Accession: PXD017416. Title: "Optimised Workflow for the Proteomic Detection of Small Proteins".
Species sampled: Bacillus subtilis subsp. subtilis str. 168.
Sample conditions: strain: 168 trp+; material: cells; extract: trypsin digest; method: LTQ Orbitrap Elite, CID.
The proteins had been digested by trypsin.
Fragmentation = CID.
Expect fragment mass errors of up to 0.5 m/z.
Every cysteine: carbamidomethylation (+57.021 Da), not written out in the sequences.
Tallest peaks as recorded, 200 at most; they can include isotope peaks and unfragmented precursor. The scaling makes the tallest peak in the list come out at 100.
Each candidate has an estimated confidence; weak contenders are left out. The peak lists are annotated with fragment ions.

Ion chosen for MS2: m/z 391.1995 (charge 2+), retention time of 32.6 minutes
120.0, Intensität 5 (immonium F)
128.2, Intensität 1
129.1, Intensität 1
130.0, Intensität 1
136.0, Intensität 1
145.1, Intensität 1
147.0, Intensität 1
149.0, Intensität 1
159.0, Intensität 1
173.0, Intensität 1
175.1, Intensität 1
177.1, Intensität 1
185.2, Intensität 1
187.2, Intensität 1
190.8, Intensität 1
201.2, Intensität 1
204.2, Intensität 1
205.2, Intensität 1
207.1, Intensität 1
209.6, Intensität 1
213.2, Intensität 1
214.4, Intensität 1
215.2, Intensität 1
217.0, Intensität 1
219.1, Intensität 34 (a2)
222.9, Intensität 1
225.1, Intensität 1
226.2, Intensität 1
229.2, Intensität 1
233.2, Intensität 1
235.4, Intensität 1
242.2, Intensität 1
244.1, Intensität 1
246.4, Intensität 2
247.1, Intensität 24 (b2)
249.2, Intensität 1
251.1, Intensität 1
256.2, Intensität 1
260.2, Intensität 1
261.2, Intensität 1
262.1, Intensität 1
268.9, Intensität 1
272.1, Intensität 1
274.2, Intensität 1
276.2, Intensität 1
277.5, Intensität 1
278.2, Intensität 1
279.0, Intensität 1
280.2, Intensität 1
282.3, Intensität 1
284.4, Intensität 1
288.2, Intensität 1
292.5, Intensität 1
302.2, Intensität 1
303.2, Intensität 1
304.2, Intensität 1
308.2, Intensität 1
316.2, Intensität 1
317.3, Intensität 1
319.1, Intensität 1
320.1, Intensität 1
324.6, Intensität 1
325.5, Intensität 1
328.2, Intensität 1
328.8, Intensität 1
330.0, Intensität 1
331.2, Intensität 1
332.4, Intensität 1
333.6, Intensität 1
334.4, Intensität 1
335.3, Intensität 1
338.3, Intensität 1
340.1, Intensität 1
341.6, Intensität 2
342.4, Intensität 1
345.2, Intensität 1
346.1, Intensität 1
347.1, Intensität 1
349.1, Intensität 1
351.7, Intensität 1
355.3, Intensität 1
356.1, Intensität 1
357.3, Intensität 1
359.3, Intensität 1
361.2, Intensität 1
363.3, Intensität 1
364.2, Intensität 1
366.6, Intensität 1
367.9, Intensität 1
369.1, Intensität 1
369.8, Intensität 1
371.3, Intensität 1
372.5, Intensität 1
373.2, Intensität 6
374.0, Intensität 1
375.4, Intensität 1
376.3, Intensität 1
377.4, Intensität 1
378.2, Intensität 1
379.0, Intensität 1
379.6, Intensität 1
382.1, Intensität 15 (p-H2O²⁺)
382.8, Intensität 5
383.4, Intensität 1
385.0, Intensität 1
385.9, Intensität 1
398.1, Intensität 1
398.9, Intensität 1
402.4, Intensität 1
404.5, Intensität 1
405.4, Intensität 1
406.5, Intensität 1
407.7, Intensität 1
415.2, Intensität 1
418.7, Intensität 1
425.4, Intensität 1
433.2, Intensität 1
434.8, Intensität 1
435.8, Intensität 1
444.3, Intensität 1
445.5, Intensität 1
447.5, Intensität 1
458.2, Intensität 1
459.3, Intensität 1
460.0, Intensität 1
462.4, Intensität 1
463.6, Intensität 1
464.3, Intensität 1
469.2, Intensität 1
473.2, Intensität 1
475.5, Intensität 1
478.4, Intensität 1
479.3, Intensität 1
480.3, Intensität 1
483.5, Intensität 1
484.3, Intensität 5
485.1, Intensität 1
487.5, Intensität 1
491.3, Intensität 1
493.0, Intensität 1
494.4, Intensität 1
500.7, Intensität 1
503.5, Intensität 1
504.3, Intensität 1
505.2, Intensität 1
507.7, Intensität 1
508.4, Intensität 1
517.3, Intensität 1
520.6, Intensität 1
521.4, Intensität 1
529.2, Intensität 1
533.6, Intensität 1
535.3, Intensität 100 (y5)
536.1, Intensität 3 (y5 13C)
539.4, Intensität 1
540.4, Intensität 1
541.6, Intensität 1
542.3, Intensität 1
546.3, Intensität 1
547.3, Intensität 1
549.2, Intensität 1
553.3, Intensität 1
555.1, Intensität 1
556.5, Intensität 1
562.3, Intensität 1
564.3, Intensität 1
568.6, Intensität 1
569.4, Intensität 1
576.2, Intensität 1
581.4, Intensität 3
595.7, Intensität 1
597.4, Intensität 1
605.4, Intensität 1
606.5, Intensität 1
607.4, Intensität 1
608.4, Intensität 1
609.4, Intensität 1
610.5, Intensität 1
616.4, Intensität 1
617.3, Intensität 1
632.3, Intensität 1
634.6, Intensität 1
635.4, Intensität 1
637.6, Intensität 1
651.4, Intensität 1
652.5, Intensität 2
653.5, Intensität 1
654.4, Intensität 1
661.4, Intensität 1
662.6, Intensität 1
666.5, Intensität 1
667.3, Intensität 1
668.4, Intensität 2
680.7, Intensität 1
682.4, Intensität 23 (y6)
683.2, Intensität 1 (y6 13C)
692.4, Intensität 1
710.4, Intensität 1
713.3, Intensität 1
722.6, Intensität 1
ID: VFGEMAK
How sure: 95%
Mods: none; Theoretical neutral mass: 780.3840 Da; Share of listed intensity explained: 66%; Bond coverage: 2 of 6; Protein match: Isoleucine--tRNA ligase (ileS, Q45477); Species: Bacillus subtilis